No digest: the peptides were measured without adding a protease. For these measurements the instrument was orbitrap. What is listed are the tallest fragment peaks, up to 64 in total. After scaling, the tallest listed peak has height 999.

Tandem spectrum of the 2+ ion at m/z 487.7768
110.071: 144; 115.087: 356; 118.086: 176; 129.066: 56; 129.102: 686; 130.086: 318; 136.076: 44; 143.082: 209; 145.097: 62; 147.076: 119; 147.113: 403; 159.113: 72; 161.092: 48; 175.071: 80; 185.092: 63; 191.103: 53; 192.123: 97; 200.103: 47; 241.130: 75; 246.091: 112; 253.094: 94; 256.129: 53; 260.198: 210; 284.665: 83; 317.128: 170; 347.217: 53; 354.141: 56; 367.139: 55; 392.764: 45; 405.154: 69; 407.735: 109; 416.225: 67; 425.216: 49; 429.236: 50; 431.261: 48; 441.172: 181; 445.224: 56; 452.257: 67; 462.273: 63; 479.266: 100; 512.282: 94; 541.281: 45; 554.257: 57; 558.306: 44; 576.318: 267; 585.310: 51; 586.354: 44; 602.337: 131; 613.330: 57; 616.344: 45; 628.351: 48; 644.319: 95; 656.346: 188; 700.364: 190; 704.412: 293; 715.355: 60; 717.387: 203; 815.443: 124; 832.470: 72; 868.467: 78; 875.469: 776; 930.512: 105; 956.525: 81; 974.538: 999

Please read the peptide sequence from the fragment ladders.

The precursor at m/z 487.7768 with charge 2+ has a neutral mass of 973.539 Da.

y series read C-terminus first; origin at water plus a proton (19.018):
y1 147.113: +128.095 = K
y2 260.198: +113.085 = L/I
y4 462.273: +202.075 = a gap that may be A + M, or C + V, or D + S (this step gives no order)
y5 576.318: +114.045 = N
y6 704.412: +128.094 = K
y7 832.470: +128.058 = Q
Remainder from the last y ion to MH+: 142.08 = a mass that would fit A + A

b ladder (N-terminus first), start = proton (1.007):
b2 143.082: +142.075 = a mass that would fit A + A
b? 644.319: +501.237 = an unread stretch
b? 715.355: +71.036 = A
Going from the last b ion to the whole peptide (MH+ minus water): 241.18 = a gap that may be K + L/I (this step gives no order)

From b 644.319, y 462.273 and the neutral mass: 131.04 = M

Putting the steps together: [142.075 Da]QKNMALK. This is not a full sequence. Any L could be I.

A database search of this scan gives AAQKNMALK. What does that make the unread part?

AA weighs 142.074, for the gap of 142.075.
Whole peptide: calculated 973.538 Da, measured 973.539.

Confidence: confident
Assigned peaks:
m/z 115.09: a2+
m/z 129.10: y1-H2O+
m/z 130.09: y1-NH3+
m/z 143.08: b2+
m/z 147.11: y1+
m/z 260.20: y2+
m/z 317.13: int NMA
m/z 445.22: int KNMA
m/z 452.26: y8++
m/z 462.27: y4+
m/z 479.27: precursor-NH3++
m/z 576.32: y5+
m/z 644.32: b6+
m/z 704.41: y6+
m/z 715.36: b7+
m/z 815.44: y7-NH3+
m/z 832.47: y7+
m/z 974.54: precursor+